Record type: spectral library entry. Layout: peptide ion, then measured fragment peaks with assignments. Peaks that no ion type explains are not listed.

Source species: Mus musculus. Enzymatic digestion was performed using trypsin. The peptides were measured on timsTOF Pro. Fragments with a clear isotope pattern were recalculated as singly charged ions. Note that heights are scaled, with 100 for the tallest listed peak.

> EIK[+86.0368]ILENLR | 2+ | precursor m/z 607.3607
402.242=10 = y3,
439.256=46 = b3-H2O,
457.265=34 = b3,
531.289=32 = y4,
552.338=21 = b4-H2O,
570.353=11 = b4,
626.360=4 = y5-H2O,
644.373=100 = y5,
665.419=15 = b5-H2O,
757.455=86 = y6,
812.478=4 = b6,
971.589=53 = y7,
1066.655=4 = y8-H2O,
1213.716=98 = precursor
Reliability: 0.90

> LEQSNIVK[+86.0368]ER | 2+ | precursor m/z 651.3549
215.138=2 = a2,
304.161=4 = y2,
371.192=11 = b3,
458.223=7 = b4,
500.283=2 = y3-H2O,
518.291=32 = y3,
554.254=7 = b5-H2O,
555.243=4 = b5-NH3,
572.267=5 = b5,
617.359=74 = y4,
668.321=10 = b6-NH3,
685.350=18 = b6,
730.443=22 = y5,
784.422=5 = b7,
844.485=27 = y6,
913.504=2 = y7-H2O,
914.489=2 = y7-NH3,
931.519=62 = y7,
1041.566=24 = y8-H2O,
1042.553=9 = y8-NH3,
1059.575=75 = y8,
1127.592=2 = b9,
1170.598=7 = y9-H2O,
1188.617=16 = y9,
1301.699=100 = precursor
Reliability: 0.90